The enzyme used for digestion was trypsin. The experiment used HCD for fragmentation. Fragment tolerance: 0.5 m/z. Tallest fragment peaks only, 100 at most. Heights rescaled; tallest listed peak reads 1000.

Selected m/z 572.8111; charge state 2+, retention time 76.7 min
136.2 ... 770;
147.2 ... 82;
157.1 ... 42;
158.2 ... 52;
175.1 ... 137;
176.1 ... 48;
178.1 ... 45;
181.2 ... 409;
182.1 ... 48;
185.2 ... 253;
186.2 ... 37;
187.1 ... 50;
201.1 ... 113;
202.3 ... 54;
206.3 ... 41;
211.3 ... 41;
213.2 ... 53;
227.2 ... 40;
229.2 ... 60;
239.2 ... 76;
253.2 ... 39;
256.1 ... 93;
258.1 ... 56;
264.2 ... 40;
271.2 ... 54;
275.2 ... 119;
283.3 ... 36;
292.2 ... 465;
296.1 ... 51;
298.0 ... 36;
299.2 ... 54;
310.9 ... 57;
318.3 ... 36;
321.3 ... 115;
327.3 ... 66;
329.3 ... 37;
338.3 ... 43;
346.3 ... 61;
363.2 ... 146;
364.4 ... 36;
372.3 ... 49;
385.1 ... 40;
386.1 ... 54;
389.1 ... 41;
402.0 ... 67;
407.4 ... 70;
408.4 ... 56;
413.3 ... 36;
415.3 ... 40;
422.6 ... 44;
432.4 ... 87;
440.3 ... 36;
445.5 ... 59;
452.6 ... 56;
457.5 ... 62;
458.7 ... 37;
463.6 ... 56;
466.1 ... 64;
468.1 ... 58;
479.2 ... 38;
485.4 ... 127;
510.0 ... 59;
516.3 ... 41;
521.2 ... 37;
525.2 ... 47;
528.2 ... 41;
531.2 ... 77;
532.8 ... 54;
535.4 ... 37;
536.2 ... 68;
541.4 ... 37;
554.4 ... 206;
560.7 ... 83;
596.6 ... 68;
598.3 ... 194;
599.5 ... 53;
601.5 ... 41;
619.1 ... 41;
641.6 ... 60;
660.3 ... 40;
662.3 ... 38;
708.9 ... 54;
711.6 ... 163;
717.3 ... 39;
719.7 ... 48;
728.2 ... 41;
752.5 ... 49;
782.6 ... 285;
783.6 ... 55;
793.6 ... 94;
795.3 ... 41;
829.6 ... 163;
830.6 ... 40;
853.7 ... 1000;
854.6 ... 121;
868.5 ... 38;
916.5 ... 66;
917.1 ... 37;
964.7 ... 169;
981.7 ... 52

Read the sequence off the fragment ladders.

The precursor has m/z 572.8111 and charge 2+, which gives a neutral mass of 1143.608 Da.

y series, C-terminal end first, starting from the mass of water plus a proton (19.018):
y1 175.1: +156.1 = R
y2 338.3: +163.2 = Y
y3 485.4: +147.1 = F
y4 598.3: +112.9 = L/I
y5 711.6: +113.3 = L/I
y6 782.6: +71.0 = A
y7 853.7: +71.1 = A
y8 981.7: +128.0 = K/Q
Delta (MH+ - last y): 162.9 = Y

b ladder (N-terminus first), start = proton (1.007):
b2 292.2: +291.2 = tentatively C(+57.02) + M, or K/Q + Y, order unknown
b3 363.2: +71.0 = A

matched_peptide = YQAALIFYR; calculated_mass = 1143.608 Da. The ladders do not distinguish L from I or K from Q.

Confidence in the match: confident, 99%
Peak identities: y7 853.7, b2 292.2, y6 782.6, y4 598.3, y8-NH3 964.7, y5 711.6, b3 363.2, y1 175.1, y3 485.4, y7 isotope 854.6, b2-NH3 275.2, y2-NH3 321.3, b3-NH3 346.3, y6 isotope 783.6, y4 isotope 599.5, y8 981.7, y1-NH3 158.2, y2 338.3, a2 264.2, b3 isotope 364.4